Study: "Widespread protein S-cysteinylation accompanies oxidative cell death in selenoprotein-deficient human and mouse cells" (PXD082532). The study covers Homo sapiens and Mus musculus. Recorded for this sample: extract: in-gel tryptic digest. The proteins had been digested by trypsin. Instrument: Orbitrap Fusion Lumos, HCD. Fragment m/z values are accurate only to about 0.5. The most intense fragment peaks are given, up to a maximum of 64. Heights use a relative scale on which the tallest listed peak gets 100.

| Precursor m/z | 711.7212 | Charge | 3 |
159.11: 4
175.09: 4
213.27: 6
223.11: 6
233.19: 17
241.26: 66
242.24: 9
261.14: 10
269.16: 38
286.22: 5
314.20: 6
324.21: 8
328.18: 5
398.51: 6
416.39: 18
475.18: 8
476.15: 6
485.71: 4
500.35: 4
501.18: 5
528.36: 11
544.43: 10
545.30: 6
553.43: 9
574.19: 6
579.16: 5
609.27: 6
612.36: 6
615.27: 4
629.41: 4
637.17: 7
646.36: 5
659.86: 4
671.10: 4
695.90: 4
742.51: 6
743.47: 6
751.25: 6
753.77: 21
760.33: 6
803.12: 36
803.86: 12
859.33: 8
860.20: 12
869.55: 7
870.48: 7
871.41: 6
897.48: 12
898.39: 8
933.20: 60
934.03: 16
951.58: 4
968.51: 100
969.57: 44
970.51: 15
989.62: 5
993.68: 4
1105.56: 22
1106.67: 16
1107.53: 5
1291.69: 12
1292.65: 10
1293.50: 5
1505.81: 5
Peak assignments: [(175.09, "y1 +R"), (528.36, "y4 +PQQ"), (629.41, "y5 +T"), (742.51, "y6 +L"), (968.51, "y8 +PE"), (1105.56, "y9 +H"), (553.43, "y9^2"), (1291.69, "y10 +W"), (646.36, "y10^2"), (695.90, "y11^2 +V"), (1505.81, "y12 +D"), (753.77, "y12^2"), (803.12, "y13^2 +V"), (933.20, "y15^2 +FI"), (989.62, "y16^2 +I"), (269.16, "b2 +(+42.01)-LI"), (416.39, "b3 +F"), (803.86, "b13^2"), (286.22, "y2-17"), (612.36, "y5-17"), (544.43, "y9-18^2"), (241.26, "a2"), (159.11, "W immonium"), (969.57, "y8 13C"), (1106.67, "y9 13C"), (1292.65, "y10 13C")]
Putative peptide: (+42.01)-LIFIVDVWHPELTPQQR - 80%
Measured neutral mass: 2132.142 Da